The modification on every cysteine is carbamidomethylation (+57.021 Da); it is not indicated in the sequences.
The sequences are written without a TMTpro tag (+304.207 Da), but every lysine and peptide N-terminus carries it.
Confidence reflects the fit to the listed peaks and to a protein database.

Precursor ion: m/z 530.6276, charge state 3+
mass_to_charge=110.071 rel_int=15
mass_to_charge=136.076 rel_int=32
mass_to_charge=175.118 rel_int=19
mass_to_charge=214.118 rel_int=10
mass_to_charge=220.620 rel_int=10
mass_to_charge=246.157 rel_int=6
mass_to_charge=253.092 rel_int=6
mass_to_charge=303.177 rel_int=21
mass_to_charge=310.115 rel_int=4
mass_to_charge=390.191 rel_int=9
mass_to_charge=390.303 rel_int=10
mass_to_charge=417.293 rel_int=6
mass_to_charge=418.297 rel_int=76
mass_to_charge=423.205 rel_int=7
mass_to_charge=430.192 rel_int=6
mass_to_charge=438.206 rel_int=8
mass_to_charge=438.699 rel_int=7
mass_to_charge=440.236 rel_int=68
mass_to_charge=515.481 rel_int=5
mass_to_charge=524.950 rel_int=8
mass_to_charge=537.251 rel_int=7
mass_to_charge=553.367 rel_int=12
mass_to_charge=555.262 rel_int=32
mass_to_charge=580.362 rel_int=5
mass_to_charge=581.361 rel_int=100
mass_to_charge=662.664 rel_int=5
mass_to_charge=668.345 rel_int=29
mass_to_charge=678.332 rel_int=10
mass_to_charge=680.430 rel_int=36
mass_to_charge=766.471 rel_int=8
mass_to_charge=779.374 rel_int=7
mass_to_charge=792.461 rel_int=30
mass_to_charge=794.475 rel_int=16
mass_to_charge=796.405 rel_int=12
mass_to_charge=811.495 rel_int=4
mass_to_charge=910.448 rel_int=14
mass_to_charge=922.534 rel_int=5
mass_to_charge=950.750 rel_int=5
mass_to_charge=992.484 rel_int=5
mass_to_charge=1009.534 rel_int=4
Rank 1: LYVNQLDHGAR, near certain
PTMs: only the fixed ones | Elemental formula: C64[13C]7H113N19[15N]2O20 | Theoretical neutral mass: 1588.8646 Da | Precursor error: -2.3 ppm | Matched intensity: 85% | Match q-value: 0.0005 | Stretches of unproven order: none
Marked peaks: 110.071 -> immonium H; 136.076 -> immonium Y; 175.118 -> y1; 214.118 -> int(VN); 220.620 -> y4^2+; 246.157 -> y2; 253.092 -> int(DH); 303.177 -> y3; 310.115 -> int(DHG); 390.191 -> y7-NH3^2+; 390.303 -> a1; 418.297 -> b1; 423.205 -> y4-NH3; 440.236 -> y4; 524.950 -> precursor-NH3^3+; 537.251 -> y5-H2O; 553.367 -> a2; 555.262 -> y5; 581.361 -> b2; 668.345 -> y6; 680.430 -> b3; 779.374 -> y7-NH3; 794.475 -> b4; 796.405 -> y7; 910.448 -> y8; 922.534 -> b5; 992.484 -> y9-NH3

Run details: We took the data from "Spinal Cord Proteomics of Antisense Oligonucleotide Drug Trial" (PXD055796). Organism: Homo sapiens. Experimental condition: run type: fraction series; material: spinal cord tissue; extract: high-pH reversed-phase peptide fraction; fraction: 86. Proteins were digested with trypsin. MS/MS on Orbitrap Astral, fragmentation by HCD.